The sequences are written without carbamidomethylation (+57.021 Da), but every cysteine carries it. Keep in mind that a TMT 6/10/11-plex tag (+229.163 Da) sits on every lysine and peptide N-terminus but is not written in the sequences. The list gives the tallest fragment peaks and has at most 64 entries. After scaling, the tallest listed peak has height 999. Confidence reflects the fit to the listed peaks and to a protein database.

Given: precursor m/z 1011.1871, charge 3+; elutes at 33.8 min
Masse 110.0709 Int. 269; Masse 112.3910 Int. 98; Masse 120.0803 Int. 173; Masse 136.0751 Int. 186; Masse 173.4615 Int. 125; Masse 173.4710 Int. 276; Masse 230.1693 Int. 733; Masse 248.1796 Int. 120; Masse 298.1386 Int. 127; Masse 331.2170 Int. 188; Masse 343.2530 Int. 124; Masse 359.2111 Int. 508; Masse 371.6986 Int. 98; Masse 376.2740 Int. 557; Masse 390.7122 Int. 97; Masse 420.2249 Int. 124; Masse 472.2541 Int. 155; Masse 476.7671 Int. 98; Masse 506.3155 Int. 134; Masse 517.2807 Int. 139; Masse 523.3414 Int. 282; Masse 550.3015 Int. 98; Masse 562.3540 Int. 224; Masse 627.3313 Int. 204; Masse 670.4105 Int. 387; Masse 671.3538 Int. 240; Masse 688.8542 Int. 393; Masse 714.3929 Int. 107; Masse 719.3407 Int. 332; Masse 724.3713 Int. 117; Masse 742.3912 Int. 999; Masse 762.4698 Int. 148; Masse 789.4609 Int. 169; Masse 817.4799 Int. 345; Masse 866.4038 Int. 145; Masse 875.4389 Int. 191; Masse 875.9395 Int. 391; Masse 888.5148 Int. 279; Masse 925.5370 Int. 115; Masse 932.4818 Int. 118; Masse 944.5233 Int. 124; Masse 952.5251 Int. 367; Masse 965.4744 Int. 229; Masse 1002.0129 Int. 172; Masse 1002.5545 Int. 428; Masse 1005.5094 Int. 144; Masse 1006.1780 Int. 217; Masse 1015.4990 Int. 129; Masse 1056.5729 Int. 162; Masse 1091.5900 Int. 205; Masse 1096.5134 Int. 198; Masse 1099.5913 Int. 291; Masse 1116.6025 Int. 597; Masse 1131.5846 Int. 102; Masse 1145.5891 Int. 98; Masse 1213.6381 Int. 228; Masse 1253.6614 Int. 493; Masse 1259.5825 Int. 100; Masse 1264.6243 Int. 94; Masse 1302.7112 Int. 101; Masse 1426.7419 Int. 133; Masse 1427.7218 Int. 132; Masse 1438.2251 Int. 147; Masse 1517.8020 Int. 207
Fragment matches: {"742.3912": "b5", "230.1693": "whole tag", "1116.6025": "y7", "376.2740": "y1", "359.2111": "b1", "1253.6614": "y8", "1002.5545": "y6", "670.4105": "y3", "952.5251": "b7", "817.4799": "y4", "1099.5913": "b8", "523.3414": "y2", "888.5148": "y5", "110.0709": "imm H", "671.3538": "b4", "1213.6381": "b9", "627.3313": "y8++", "331.2170": "a1", "136.0751": "imm Y", "120.0803": "imm F", "472.2541": "internal-PLFN", "1005.5094": "prec-NH3+++", "506.3155": "y2-NH3", "1015.4990": "b16++", "714.3929": "a5", "1145.5891": "y17++"}
What it could be:
- EPSQAPLFNYASMIHNNAFFFK | 0.99
Modifications: only the fixed ones
Formula: C137[13C]8H209N31[15N]2O36S
Calculated mass: 3030.5468 Da
Intensity explained: 58%
From protein: Putative 37S ribosomal protein (CTHT_0066870, G0SGM5)
Position in protein: 101-122
Taxon: Chaetomium thermophilum
Order not shown by the fragments: P2-Q4, P6-L7, Y10-I14

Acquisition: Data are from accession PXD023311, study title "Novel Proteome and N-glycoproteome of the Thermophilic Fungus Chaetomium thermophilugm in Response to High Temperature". The biological material was derived from Thermochaetoides thermophila. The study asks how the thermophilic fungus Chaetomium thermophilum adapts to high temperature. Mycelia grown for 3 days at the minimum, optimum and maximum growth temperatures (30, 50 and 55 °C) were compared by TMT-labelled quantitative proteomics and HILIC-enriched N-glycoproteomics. Experimental condition: strain: CGMCC 3.17990; material: mycelium; medium: CCM medium; time: 3 days growth; temperature: 30, 50 and 55 °C mixed in one TMT set; fraction: 9. The sample was digested using trypsin. For these measurements the instrument was Q Exactive Plus and fragmentation was done by HCD.